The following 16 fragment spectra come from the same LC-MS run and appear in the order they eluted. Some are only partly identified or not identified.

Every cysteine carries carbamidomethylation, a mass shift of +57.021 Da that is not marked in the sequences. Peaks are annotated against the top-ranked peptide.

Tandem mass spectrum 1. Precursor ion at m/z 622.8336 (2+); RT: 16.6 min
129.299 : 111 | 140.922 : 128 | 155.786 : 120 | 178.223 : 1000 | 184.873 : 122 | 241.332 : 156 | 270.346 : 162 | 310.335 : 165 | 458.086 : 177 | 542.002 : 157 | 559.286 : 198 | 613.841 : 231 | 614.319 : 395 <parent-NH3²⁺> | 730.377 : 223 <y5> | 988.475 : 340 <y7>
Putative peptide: KKEESEK[GG]PR - 80% or K[GG]KEESEKPR - 5%
From protein: Chromobox protein homolog 1 (CBX1, P83916)
Protein's organism: Homo sapiens

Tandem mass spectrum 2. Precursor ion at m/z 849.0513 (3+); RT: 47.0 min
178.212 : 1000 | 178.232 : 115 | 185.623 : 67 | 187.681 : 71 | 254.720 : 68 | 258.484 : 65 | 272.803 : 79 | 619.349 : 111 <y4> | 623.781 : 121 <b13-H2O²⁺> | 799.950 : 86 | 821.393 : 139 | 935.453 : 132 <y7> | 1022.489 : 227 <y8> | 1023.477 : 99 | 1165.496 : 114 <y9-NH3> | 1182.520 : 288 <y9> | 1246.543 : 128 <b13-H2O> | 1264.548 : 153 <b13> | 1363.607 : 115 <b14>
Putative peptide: AYSPLHGGSGSYSVCSNSDTK[GG]TR - 60% or other - 40%

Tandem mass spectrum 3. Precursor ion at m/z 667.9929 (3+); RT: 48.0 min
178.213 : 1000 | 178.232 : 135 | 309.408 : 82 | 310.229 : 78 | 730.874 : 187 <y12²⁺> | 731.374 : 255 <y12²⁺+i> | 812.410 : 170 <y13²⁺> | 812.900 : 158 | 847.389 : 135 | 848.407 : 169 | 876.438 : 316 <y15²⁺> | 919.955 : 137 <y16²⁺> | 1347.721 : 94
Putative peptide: YSGAYGASVSDEELK[GG]RR - 90%
Mods: a diglycine remnant of ubiquitin on K15
Formula: C84H132N26O31
Calculated monoisotopic mass: 2000.9552 Da
Matched intensity: 37%
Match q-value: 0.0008
From protein: MICOS complex subunit MIC19 (CHCHD3, Q9NX63)
Protein's organism: Homo sapiens

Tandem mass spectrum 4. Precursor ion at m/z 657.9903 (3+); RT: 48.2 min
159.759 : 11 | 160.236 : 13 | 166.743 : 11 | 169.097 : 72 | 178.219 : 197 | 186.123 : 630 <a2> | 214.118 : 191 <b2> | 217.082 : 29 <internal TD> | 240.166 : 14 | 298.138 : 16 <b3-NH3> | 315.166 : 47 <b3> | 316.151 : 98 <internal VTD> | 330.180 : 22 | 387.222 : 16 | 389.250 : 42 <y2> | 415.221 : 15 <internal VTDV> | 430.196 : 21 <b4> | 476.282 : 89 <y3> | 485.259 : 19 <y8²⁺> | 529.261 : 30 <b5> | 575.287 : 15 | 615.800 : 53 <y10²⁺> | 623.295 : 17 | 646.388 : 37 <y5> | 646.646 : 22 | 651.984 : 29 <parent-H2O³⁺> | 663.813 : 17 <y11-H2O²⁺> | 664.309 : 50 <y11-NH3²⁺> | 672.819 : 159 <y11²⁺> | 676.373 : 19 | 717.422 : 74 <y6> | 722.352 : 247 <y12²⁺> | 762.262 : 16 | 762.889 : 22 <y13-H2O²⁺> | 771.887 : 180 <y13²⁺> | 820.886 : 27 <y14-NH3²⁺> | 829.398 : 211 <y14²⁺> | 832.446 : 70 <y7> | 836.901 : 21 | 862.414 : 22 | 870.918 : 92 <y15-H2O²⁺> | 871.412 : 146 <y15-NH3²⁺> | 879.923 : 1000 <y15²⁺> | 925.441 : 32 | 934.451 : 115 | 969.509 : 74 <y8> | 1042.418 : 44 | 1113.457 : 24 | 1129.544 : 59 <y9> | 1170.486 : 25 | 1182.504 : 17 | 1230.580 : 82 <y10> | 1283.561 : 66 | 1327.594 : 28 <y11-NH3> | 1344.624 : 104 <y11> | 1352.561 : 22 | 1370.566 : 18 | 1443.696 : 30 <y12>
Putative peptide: NVTDVVNTCHDAGISK[GG]K - 95%
Mods: a diglycine remnant of ubiquitin on K16
Formula: C80H134N26O30S
Calculated monoisotopic mass: 1970.9480 Da
Matched intensity: 83%
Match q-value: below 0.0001
From protein: RNA-splicing ligase RtcB homolog (RTCB, Q9Y3I0)
Protein's organism: Homo sapiens

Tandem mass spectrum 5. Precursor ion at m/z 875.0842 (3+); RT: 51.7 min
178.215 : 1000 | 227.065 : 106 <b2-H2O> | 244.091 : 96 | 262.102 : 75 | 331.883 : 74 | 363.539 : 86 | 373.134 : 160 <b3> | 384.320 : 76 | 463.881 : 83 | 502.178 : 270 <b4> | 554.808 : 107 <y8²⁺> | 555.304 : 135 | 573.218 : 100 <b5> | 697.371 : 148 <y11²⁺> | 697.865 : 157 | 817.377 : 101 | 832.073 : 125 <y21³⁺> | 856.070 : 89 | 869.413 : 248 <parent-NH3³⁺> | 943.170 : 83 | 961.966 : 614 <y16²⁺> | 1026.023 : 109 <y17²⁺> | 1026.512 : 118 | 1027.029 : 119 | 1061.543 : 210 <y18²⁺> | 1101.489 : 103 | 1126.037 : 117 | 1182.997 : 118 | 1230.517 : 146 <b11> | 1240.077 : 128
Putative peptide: [Acetyl]-SDQEAKPSTEDLGDK[GG]KEGEYIK - 45% or [Acetyl]-SDQEAKPSTEDLGDKK[GG]EGEYIK - 40% or other - 15%
From protein: Small ubiquitin-related modifier 1 (SUMO1, P63165)
Protein's organism: Homo sapiens

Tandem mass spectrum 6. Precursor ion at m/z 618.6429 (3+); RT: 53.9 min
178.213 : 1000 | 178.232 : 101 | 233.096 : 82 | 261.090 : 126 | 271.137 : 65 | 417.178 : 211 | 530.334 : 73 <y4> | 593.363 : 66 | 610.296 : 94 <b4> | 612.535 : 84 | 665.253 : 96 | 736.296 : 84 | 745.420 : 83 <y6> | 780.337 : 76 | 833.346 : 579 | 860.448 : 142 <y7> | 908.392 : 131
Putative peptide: FK[GG]GYQQQDSQELLR - 90%
Mods: a diglycine remnant of ubiquitin on K2
Formula: C80H124N24O27
Calculated monoisotopic mass: 1852.9068 Da
Matched intensity: 13%
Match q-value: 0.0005
From protein: Ubiquitin carboxyl-terminal hydrolase 16 (USP16, Q9Y5T5)
Protein's organism: Homo sapiens

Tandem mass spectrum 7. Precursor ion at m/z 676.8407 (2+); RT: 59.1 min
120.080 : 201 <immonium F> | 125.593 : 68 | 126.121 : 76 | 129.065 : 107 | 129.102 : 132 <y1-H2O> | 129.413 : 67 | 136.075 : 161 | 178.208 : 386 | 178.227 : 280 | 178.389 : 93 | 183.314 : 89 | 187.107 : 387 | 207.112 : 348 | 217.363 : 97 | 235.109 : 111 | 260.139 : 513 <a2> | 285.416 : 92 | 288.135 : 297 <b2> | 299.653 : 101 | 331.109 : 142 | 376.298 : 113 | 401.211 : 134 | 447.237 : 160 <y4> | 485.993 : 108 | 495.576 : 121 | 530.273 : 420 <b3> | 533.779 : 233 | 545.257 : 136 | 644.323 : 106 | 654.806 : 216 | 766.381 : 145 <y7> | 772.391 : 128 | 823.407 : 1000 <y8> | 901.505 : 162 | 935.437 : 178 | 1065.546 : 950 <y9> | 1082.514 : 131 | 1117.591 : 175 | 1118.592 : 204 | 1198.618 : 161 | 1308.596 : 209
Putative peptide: TWK[GG]GTAFGGWK - 90%
Mods: a diglycine remnant of ubiquitin on K3
Formula: C64H89N17O16
Calculated monoisotopic mass: 1351.6673 Da
Matched intensity: 43%
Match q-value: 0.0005
From protein: Alcohol dehydrogenase class-3 (ADH5, P11766)
Protein's organism: Homo sapiens

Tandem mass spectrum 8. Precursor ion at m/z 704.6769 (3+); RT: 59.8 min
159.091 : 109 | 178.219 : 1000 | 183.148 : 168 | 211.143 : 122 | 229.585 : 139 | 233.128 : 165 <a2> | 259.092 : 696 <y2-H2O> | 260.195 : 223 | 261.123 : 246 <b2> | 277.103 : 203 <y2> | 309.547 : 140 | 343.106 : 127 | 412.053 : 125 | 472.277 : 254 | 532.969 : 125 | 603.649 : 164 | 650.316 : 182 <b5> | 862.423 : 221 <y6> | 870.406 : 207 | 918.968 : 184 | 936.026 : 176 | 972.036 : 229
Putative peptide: YPLFEGQETGKK[GG]ETIEE - 50% or YPLFEGQETGK[GG]KETIEE - 40%
From protein: Glycine--tRNA ligase (GARS1, P41250)
Protein's organism: Homo sapiens

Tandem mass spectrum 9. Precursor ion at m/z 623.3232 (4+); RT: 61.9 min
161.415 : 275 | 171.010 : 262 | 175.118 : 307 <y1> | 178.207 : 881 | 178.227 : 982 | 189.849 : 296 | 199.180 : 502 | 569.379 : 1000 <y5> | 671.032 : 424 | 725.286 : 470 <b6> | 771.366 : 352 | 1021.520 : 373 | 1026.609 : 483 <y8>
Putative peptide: SQHQEDPNNTSLLTNK[GG]PALLR - 60% or other - 40%

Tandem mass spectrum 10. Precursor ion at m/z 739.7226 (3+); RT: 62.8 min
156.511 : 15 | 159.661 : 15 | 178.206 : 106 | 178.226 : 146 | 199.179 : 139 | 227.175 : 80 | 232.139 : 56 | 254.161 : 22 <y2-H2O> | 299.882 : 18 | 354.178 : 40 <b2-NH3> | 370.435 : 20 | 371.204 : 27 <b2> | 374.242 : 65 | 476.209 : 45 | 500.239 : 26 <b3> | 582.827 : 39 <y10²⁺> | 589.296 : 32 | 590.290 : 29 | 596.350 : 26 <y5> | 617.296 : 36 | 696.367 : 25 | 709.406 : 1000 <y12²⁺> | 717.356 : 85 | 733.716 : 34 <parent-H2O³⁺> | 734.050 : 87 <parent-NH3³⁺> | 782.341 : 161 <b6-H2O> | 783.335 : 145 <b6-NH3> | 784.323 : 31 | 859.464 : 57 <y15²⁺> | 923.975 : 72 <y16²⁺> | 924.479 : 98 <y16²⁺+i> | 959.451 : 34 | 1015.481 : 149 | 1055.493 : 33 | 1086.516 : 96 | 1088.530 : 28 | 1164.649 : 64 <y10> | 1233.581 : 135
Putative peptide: QK[GG]ENADPRPPVQFPNLPR - 90%
Mods: a diglycine remnant of ubiquitin on K2
Formula: C97H153N31O29
Calculated monoisotopic mass: 2216.1450 Da
Matched intensity: 57%
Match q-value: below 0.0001
From protein: Protein DDI1 homolog 2 (DDI2, Q5TDH0)
Protein's organism: Homo sapiens

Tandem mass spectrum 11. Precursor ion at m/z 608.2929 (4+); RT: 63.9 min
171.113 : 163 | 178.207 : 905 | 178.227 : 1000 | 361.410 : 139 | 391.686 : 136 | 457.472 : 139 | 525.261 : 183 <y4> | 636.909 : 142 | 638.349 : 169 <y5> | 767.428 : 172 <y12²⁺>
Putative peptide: GDADM[Oxidation]YDLPK[GG]KEDALLYQSK - 35% or GDADM[Oxidation]YDLPKK[GG]EDALLYQSK - 25% or other - 40%

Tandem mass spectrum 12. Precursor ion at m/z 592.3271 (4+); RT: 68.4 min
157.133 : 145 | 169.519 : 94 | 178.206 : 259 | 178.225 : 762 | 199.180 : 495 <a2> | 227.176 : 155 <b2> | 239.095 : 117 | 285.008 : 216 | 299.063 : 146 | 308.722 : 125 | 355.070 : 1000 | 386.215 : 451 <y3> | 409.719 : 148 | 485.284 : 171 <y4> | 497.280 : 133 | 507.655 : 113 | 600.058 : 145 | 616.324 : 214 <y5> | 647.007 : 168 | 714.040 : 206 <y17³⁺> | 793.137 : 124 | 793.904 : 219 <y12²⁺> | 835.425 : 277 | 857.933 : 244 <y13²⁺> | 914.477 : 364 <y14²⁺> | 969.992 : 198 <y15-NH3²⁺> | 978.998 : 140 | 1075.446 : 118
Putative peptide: LLALQLQK[GG]EVDKEQMVPNR - 60% or LLALQLQKEVDK[GG]EQMVPNR - 30%
From protein: E3 ubiquitin-protein ligase RNF168 (RNF168, Q8IYW5)
Protein's organism: Homo sapiens

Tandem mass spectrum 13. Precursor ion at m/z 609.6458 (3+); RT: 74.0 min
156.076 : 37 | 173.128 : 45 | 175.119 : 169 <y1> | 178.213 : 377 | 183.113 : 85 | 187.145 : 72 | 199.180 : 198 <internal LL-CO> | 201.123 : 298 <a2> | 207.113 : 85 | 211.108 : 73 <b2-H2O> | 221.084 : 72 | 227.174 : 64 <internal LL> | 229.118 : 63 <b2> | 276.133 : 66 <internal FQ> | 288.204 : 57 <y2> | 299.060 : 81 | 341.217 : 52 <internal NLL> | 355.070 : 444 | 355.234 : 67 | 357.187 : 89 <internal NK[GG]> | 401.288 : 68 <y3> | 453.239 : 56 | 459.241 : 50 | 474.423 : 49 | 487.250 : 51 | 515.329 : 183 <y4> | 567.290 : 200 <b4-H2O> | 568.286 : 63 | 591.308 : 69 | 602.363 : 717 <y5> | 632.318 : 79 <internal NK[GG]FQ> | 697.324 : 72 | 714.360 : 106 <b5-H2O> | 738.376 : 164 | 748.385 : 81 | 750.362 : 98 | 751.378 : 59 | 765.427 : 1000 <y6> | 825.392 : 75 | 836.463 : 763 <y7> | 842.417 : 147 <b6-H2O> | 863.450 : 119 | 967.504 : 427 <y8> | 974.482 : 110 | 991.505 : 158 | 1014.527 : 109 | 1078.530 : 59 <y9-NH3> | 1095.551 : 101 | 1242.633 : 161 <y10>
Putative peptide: EVNK[GG]FQMAYSNLLR - 99%
Mods: a diglycine remnant of ubiquitin on K4
Formula: C80H127N23O24S
Calculated monoisotopic mass: 1825.9145 Da
Matched intensity: 64%
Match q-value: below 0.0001
From protein: Signal recognition particle 14 kDa protein (SRP14, P37108)
Protein's organism: Homo sapiens

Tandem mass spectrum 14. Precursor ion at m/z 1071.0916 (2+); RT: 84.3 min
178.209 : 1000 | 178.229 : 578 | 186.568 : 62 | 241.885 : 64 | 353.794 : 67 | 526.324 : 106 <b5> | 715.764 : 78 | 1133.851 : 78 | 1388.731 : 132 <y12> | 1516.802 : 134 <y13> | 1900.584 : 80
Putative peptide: ALLEVVQSGGK[GG]NIELAVMR - 60% or other - 40%

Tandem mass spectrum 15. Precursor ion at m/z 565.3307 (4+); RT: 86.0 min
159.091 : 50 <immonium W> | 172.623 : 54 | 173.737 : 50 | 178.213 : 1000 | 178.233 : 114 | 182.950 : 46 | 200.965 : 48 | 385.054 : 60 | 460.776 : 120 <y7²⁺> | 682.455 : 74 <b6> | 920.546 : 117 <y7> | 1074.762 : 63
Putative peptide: KVDLIIWEIEVPK[GG]HLVGR - 60% or other - 40%

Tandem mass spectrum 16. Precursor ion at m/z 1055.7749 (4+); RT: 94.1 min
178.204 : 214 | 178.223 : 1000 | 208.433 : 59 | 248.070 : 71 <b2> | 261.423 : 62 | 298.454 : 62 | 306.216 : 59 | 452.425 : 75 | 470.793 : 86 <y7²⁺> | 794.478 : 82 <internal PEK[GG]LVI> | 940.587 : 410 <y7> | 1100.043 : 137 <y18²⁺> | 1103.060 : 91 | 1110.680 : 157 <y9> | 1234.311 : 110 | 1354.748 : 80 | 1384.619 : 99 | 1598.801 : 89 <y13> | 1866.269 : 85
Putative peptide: CSEGSFLLTTFPRPVTVEPM[Oxidation]DQLDDEEGLPEK[GG]LVIK - 55% or other - 45%

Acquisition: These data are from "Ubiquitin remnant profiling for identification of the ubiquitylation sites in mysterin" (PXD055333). The sample comes from Homo sapiens. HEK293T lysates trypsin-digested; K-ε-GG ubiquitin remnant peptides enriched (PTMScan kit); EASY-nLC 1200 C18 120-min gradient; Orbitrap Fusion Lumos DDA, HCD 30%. Sample conditions: strain: HEK293T; material: cells; genotype: mysterin wild type overexpression; extract: K-ε-GG ubiquitin remnant peptide enrichment. The protein sample was treated with trypsin for digestion. Setup: Orbitrap Fusion Lumos, HCD.